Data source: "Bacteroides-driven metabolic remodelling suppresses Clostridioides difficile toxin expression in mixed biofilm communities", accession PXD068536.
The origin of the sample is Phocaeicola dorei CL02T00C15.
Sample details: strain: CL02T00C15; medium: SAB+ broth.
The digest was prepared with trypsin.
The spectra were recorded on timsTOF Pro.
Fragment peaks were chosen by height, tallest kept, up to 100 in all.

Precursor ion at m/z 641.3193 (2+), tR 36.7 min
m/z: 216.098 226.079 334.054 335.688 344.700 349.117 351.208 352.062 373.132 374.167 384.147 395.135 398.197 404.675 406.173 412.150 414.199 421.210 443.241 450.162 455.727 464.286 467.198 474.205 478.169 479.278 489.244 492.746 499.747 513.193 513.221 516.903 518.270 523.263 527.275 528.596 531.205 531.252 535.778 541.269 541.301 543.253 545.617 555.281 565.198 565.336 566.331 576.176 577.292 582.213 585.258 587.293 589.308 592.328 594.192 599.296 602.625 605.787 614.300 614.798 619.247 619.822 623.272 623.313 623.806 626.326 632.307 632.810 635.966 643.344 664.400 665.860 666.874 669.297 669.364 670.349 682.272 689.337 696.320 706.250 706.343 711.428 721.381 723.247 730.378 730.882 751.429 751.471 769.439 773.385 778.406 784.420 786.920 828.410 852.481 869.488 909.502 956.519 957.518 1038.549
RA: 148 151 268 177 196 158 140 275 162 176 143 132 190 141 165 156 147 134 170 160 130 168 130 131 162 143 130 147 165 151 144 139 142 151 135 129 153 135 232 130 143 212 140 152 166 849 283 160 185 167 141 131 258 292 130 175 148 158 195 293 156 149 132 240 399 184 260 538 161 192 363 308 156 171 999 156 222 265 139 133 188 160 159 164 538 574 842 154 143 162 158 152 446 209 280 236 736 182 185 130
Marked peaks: 216.098 [a(2)]; 226.079 [b(2)-H2O]; 351.208 [y(3)]; 373.132 [b(3)]; 412.150 [b(4)-H2O]; 464.286 [y(4)]; 513.193 [b(5)-H2O]; 531.205 [b(5)]; 565.336 [y(5)]; 632.307 [parent-H2O++]; 632.810 [parent-NH3++]; 664.400 [y(6)]; 751.429 [y(7)]; 852.481 [y(8)]; 909.502 [y(9)]; 1038.549 [y(10)]
Candidate: ENEGTSVTLGFK (prob. 0.99)
PTMs: none
Chemical formula: C55H88N14O21
Precursor error: -0.6 ppm
Matched intensity: 24%
Backbone bonds with an ion: 8 of 11
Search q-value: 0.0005